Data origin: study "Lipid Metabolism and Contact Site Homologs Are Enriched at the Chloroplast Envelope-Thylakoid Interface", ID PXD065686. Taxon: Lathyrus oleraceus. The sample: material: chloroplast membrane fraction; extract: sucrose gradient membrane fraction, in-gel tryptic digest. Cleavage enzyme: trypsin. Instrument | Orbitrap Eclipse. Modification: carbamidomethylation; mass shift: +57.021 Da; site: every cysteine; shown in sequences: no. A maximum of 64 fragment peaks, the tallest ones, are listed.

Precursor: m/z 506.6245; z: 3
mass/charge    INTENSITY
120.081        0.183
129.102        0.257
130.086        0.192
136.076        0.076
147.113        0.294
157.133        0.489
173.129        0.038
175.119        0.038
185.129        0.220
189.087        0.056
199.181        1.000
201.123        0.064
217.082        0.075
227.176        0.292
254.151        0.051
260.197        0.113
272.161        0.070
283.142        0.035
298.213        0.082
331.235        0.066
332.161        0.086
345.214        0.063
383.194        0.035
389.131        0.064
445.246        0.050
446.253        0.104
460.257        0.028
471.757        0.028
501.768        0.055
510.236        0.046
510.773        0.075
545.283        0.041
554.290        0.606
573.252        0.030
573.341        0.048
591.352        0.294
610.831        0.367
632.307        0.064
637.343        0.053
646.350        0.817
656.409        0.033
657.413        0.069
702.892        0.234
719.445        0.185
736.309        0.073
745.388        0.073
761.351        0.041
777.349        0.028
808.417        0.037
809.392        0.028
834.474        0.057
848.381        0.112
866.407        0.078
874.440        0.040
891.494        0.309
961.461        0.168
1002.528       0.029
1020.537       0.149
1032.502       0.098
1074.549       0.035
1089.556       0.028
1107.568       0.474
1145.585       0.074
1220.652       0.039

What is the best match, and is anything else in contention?
LLALSEGDKPYAIK
Conf.: confident

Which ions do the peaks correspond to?
y1-H2O+ 129.10
y1-NH3+ 130.09
immonium Y 136.08
y1+ 147.11
internal LA-CO 157.13
internal LS-CO 173.13
internal LA 185.13
internal SE-CO 189.09
a2+ 199.18
internal LS 201.12
internal SE 217.08
b2+ 227.18
internal ALS-H2O 254.15
y2+ 260.20
internal ALS 272.16
b3+ 298.21
y3+ 331.24
internal PYA 332.16
internal SEGD 389.13
internal PYAI 445.25
y8++ 446.25
internal KPYA 460.26
y9-H2O++ 501.77
y9++ 510.77
y10-H2O++ 545.28
y10++ 554.29
y5+ 591.35
y11++ 610.83
y12-H2O++ 637.34
y12++ 646.35
y13++ 702.89
y6+ 719.45
y7+ 834.47
y8+ 891.49
y9-H2O+ 1002.53
y9+ 1020.54
y10-H2O+ 1089.56
y10+ 1107.57
y11+ 1220.65

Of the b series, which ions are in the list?
b2 and b3.

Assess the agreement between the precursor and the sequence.
The expected m/z is 506.6240, making the error +1.0 ppm.